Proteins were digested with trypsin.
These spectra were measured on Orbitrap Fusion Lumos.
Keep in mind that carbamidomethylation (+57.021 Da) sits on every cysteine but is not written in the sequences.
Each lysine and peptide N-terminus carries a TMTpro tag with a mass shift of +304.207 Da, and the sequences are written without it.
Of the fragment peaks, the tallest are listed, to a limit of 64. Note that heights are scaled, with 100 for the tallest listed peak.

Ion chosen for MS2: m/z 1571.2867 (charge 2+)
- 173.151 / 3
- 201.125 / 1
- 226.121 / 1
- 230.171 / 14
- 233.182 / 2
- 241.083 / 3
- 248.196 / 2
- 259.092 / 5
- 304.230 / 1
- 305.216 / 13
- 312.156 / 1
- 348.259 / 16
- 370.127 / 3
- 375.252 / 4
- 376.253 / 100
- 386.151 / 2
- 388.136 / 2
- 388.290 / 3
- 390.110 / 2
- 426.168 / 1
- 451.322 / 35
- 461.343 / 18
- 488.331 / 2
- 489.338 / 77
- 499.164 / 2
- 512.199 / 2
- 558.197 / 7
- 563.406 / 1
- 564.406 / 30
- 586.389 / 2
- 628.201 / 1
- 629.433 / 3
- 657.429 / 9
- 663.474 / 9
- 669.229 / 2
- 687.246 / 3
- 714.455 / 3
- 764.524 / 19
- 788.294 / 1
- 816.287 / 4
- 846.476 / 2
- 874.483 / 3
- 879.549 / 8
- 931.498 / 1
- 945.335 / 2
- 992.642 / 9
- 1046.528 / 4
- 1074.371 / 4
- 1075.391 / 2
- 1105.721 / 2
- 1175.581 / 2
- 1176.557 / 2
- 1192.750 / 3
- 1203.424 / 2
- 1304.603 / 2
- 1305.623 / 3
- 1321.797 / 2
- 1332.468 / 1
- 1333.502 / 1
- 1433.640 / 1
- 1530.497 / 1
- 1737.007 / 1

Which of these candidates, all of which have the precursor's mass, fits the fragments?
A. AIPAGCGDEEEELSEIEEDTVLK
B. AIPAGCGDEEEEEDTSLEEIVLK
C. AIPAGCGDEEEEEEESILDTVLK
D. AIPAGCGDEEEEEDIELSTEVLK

The answer is C. Count of matched b and y ions: 16 for A, 14 for B, 19 for C and 14 for D.

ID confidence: near certain, 99%
Matched peaks:
b1 376.253
b2 489.338
y1 451.322
y2 564.406
y4 764.524
a2 461.343
a1 348.259
tag ion 305.216
y3 663.474
y6 992.642
b4 657.429
y5 879.549
PAGCGD internal 558.197
EE internal 259.092
b8 1046.528
a4 629.433
b5 714.455
EE-H2O internal 241.083
EEE-H2O internal 370.127
b6 874.483
y8 1192.750
y7 1105.721
EEE internal 388.136
b3 586.389
GCGD internal 390.110
b9 1175.581
y9 1321.797
PAGC internal 386.151
b10 1304.603
SI internal 201.125
b7 931.498
PAG internal 226.121